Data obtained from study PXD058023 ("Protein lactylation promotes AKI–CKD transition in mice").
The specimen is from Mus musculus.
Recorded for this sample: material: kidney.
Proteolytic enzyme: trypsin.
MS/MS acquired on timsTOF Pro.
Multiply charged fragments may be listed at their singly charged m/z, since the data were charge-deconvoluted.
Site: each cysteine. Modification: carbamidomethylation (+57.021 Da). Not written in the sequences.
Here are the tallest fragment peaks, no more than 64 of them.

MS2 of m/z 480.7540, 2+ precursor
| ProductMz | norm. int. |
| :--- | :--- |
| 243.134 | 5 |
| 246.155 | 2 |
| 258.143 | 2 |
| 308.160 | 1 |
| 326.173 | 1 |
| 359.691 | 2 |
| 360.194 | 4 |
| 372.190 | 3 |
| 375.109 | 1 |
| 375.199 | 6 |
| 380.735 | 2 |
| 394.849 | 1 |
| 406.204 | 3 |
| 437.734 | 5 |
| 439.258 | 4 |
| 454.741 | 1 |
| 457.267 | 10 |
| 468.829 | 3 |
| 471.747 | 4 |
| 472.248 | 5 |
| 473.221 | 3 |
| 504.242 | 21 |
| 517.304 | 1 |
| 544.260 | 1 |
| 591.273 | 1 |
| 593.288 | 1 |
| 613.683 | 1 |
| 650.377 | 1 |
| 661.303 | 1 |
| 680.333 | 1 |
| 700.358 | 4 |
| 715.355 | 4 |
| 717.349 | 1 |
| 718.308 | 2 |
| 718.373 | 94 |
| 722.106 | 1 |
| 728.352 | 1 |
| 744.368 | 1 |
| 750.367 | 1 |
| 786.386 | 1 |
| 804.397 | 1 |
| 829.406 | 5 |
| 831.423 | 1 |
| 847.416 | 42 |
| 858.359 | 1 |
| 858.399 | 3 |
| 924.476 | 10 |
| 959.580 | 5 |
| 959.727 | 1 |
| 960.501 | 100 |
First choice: LEK[hydroxyisobutyryl]EEAR
Assignment confidence: very likely
Mods: hydroxyisobutyrylation on K3 | Theoretical neutral mass: 959.4924 Da | Error: +1.1 ppm | Matched intensity: 81% | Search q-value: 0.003 | Source protein: cAMP-dependent protein kinase type I-alpha regulatory subunit (Prkar1a, Q9DBC7) | Protein positions: 57-63 | Taxon: Mus musculus | Observed mass: 959.493 Da | Order taken from the database: none
Peaks accounted for: 243.134 = b2 | 246.155 = y2 | 359.691 = y5++ | 375.199 = y3 | 439.258 = b3-H2O | 457.267 = b3 | 471.747 = precursor-H2O++ | 473.221 = internal-EK[hydroxyisobutyryl]E | 504.242 = y4 | 544.260 = internal-K[hydroxyisobutyryl]EEA | 700.358 = y5-H2O | 715.355 = b5 | 718.373 = y5 | 786.386 = b6 | 829.406 = y6-H2O | 847.416 = y6 | 960.501 = precursor